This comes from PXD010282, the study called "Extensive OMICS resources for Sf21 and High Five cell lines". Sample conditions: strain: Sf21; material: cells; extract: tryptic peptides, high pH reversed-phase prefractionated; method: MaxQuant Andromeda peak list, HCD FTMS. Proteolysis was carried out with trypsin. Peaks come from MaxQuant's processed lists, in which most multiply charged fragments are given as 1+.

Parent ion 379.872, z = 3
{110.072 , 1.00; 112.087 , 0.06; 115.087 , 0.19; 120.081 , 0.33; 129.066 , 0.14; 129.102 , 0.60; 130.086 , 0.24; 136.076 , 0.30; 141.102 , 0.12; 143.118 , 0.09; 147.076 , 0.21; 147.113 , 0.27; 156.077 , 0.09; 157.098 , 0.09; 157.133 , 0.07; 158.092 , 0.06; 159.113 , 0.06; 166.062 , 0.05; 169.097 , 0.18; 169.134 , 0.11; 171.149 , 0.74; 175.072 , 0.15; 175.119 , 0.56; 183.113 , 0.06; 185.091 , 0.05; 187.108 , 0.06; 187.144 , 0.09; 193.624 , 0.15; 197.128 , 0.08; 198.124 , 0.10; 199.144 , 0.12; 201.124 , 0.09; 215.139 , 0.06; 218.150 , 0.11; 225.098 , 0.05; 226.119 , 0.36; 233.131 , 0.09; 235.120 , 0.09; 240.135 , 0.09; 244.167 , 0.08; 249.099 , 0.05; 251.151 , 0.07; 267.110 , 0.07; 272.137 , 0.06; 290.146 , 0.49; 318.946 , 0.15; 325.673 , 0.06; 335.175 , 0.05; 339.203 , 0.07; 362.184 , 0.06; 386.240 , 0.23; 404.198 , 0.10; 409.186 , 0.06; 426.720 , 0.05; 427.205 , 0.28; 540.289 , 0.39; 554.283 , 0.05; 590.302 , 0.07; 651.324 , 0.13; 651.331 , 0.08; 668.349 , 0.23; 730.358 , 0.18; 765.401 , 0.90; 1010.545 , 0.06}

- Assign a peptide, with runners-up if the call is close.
  * VVSSPQLHN(+0.98)R, probability 99%

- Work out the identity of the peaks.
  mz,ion
175.119,y1
290.146,y2
427.205,y3
540.289,y4
668.349,y5
765.401,y6
426.720,y7^2
199.144,b2
158.092,y1-17
272.137,y2-18
651.324,y5-17
171.149,a2
147.076,internal SS-28
157.098,internal SP-28
159.113,internal VS-28
169.097,internal VS-18
175.072,internal SS
185.091,internal SP
187.108,internal VS
198.124,internal PQ-28
226.119,internal PQ
251.151,internal LH
339.203,internal PQL
110.072,immonium H
112.087,immonium R-17

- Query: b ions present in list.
  b2.

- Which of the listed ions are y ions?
  y1, y2, y3, y4, y5, y6 and y7.

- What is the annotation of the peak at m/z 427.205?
  The peak at m/z 427.205 comes from y3, that is, the last 3 residues (HNR), charge 1+.

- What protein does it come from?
  Phospholipase A-2-activating protein (LOC118261831, A0A9R0E2A1, Spodoptera frugiperda), residues 736 to 745 (other genes whose proteins hold it: 1).